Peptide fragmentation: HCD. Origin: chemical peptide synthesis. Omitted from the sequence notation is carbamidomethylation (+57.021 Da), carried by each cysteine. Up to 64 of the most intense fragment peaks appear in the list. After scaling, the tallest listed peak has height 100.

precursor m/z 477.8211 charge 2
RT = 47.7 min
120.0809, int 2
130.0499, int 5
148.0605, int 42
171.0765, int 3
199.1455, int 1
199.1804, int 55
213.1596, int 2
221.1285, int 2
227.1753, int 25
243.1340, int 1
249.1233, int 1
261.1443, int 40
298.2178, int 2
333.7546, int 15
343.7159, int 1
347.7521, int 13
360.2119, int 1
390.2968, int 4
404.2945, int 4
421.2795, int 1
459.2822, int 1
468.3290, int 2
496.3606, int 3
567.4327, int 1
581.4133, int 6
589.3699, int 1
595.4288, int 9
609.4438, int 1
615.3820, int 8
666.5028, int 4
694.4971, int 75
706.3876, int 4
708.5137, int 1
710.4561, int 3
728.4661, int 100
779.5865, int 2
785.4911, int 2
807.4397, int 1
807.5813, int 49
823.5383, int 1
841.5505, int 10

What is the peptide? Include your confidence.
LILRVVLE - 99%

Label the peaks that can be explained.
130.0499 y1-H2O | 148.0605 y1 | 199.1455 VV internal | 199.1804 a2 | 213.1596 VL internal | 227.1753 b2 | 243.1340 y2-H2O | 261.1443 y2 | 298.2178 b5++ | 347.7521 b6++ | 360.2119 y3 | 404.2945 b7++ | 421.2795 y7++ | 459.2822 y4 | 468.3290 LRVV internal | 496.3606 b4 | 567.4327 a5 | 595.4288 b5 | 615.3820 y5 | 666.5028 a6 | 694.4971 b6 | 710.4561 y6-H2O | 728.4661 y6 | 779.5865 a7 | 807.5813 b7 | 823.5383 y7-H2O | 841.5505 y7

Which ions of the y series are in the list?
y1, y2, y3, y4, y5, y6 and y7.

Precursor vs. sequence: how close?
Calc. m/z 477.8210, error +0.3 ppm.